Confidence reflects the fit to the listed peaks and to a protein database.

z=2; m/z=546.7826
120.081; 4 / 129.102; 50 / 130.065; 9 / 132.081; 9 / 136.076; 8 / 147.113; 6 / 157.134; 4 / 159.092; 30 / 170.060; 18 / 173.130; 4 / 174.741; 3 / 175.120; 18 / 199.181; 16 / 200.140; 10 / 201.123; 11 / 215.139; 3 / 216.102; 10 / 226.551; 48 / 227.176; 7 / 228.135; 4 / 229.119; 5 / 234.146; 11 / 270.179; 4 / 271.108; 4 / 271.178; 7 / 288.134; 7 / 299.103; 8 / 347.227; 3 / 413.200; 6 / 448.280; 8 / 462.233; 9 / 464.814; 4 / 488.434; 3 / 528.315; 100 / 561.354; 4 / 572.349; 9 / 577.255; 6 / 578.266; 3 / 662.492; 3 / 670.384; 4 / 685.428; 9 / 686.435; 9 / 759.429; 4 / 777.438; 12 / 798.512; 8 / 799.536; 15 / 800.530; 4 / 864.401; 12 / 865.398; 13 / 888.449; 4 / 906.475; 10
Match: WEESITLSK, 0.99
Precursor mass error: +0.7 ppm
Intensity explained: 25%
Cleavages seen: 7 of 8
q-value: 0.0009
Explained peaks:
129.102: y1-H2O
147.113: y1
159.092: imm(W)
234.146: y2
288.134: a2
347.227: y3
448.280: y4
561.354: y5
759.429: y7-H2O
777.438: y7
906.475: y8

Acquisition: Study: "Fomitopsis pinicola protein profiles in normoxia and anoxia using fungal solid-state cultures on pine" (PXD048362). This one is from Fomitopsis pinicola. Digestion enzyme: trypsin. The instrument in this experiment was Orbitrap Exploris 480.